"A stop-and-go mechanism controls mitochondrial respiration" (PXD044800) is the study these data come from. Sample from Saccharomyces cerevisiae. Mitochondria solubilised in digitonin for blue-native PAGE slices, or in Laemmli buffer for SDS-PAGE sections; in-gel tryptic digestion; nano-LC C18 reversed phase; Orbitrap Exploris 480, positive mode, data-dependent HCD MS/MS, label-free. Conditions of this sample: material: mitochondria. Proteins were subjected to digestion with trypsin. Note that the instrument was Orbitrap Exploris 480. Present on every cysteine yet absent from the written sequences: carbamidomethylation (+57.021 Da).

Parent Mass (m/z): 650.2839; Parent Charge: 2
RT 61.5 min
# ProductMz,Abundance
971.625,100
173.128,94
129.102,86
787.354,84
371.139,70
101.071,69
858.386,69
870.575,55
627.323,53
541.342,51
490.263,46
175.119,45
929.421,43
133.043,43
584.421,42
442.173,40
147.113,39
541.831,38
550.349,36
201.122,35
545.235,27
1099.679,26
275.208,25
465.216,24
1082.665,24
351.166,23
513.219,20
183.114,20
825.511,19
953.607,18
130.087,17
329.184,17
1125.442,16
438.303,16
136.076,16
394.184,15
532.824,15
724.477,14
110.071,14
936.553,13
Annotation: y(1) +R at 175.119, y(4) +SLD at 490.263, y(5) +H at 627.323, y(6) +C at 787.354, y(6)++ at 394.184, y(7) +A at 858.386, y(8) +A at 929.421, y(8)++ at 465.216, y(9)++ +C at 545.235, b(3) +(-18.01)-EVC at 371.139, b(4) +A at 442.173, b(5) +A at 513.219, b(10) at 1125.442, a(2) at 183.114, Imm-H at 110.071, Imm-C(cam) at 133.043
Matches:
1. (-18.01)-EVCAACHSLDR (leaning, 75%)
Neutral mass: 1298.553 Da